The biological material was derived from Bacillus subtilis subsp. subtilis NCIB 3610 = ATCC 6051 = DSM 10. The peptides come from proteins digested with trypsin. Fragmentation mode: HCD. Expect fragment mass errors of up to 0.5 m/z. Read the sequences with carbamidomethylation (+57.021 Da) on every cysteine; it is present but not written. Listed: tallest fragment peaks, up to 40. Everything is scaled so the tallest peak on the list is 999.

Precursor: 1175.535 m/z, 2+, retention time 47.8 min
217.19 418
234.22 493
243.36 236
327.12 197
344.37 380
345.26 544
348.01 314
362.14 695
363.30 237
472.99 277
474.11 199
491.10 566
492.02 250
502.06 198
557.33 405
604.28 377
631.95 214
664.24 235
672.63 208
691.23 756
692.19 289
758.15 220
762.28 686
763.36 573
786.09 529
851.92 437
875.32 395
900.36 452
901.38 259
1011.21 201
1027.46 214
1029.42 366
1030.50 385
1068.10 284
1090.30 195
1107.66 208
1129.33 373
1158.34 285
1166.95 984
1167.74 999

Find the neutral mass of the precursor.
The calculation (m/z − 1.00728) × 2 returns 2349.055 Da.

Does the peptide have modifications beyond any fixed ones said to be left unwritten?
Nope.

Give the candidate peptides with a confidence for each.
SEMTAEHNEVDTMIASLEQSK, confident

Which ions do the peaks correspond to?
217.19 -> b2, 234.22 -> y2, 348.01 -> b3, 362.14 -> y3, 363.30 -> y3 isotope, 491.10 -> y4, 492.02 -> y4 isotope, 502.06 -> b5-H2O, 604.28 -> y5, 672.63 -> b12 2+, 691.23 -> y6, 692.19 -> y6 isotope, 758.15 -> a7, 762.28 -> y7, 786.09 -> b7, 875.32 -> y8, 900.36 -> b8, 901.38 -> b8 isotope, 1011.21 -> b9-H2O, 1029.42 -> b9, 1107.66 -> y10

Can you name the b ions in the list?
b2, b3, b7, b8, b9 and b12.

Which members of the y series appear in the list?
y2, y3, y4, y5, y6, y7, y8 and y10.

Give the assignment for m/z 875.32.
Assignment for m/z 875.32: y8, i.e. the last 8 residues (IASLEQSK), charge 1+.